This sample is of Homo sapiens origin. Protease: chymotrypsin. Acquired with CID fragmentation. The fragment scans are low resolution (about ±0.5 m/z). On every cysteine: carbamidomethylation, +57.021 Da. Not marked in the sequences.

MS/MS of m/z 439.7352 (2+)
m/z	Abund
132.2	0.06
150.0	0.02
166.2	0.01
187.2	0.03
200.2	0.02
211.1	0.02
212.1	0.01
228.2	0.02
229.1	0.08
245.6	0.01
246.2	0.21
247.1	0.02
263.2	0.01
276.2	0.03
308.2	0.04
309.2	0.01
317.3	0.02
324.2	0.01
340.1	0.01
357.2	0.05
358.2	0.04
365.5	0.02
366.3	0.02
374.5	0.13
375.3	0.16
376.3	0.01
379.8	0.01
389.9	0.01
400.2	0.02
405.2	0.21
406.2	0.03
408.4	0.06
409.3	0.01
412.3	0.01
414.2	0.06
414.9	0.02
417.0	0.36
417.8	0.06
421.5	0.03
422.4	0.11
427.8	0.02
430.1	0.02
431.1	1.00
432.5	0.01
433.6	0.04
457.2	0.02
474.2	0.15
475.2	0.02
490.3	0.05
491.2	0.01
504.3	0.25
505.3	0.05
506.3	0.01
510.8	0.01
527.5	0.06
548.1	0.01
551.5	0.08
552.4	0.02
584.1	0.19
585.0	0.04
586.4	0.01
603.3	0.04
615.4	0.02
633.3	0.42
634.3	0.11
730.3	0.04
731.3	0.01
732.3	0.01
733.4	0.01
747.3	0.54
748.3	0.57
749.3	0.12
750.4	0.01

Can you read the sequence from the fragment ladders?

Precursor m/z 439.7352, charge 2+, neutral mass 877.456 Da.

y fragments, read from the C-terminus, starting with one water and one proton (19.018):
y1 132.2: +113.2 = L/I
y2 246.2: +114.0 = N
y3 375.3: +129.1 = E
y4 474.2: +98.9 = V
y5 603.3: +129.1 = E
The last y ion falls 275.2 short of MH+, which corresponds to a gap that may be C(+57.02) + D, or F + K/Q, or K/Q + M(+15.99) (this step gives no order)

b fragments, read from the N-terminus, starting with one proton (1.007):
b2 276.2: +275.2 = a gap that may be C(+57.02) + D, or F + K/Q, or K/Q + M(+15.99) (this step gives no order)
b3 405.2: +129.0 = E
b4 504.3: +99.1 = V
b5 633.3: +129.0 = E
b6 747.3: +114.0 = N
What is left from the last b ion to MH+ less water: 113.2 = L/I

These singly charged ions give only part of the sequence: <275.2>EVENL. I and L are not distinguished.

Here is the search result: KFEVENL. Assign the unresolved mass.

KF weighs 275.163, for the gap of 275.2.
Total: 877.455 Da calculated, 877.456 Da from the precursor.

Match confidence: 99%
Ions assigned: [(132.2, "y1"), (246.2, "y2"), (375.3, "y3"), (474.2, "y4"), (603.3, "y5"), (276.2, "b2"), (405.2, "b3"), (504.3, "b4"), (633.3, "b5"), (747.3, "b6"), (374.5, "b6^2+"), (228.2, "y2-H2O"), (229.1, "y2-NH3"), (357.2, "y3-H2O"), (457.2, "y4-NH3"), (730.3, "b6-NH3"), (431.1, "precursor-H2O^2+"), (376.3, "y3 iso1"), (406.2, "b3 iso1"), (475.2, "y4 iso1"), (505.3, "b4 iso1"), (634.3, "b5 iso1"), (731.3, "b6-NH3 iso1")]